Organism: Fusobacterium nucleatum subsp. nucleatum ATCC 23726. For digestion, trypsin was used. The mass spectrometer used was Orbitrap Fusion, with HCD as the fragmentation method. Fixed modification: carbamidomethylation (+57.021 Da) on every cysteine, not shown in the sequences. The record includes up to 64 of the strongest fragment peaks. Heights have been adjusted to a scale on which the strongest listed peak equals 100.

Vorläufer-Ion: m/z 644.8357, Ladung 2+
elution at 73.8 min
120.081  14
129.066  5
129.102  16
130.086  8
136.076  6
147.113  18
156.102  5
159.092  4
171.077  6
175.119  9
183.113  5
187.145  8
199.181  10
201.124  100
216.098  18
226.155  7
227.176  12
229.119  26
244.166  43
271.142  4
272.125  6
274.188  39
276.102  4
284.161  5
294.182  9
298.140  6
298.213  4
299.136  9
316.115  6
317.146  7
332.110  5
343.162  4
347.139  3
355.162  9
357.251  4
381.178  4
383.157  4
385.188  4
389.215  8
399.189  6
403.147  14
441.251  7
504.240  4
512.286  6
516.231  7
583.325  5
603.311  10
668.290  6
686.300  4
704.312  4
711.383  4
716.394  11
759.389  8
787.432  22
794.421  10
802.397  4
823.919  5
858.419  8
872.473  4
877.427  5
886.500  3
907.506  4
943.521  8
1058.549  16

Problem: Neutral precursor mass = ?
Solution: With 1.00728 as the proton mass, (m/z − 1.00728) × 2 = 1287.657 Da.

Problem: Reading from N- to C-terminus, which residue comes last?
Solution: Lysine (K)

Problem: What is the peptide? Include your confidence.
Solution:
#1 DISTLSDEAIPK (very high)

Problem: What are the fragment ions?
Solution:
y1: 147.113
y2: 244.166
y3: 357.251
y7: 759.389
y8: 872.473
b2: 229.119
y1-H2O: 129.102
y1-NH3: 130.086
y2-H2O: 226.155
b3-H2O: 298.140
b4-H2O: 399.189
a2: 201.124
internal DEA: 316.115
internal SDE: 332.110
internal SDEA: 403.147
Another precursor seems to contribute: TNTIM[+15.9949]QAAFFK (2+), giving b2 216.098, y2 294.182, b3 317.146, y3 441.251, y4 512.286, y5 583.325, y6 711.383, y7 858.419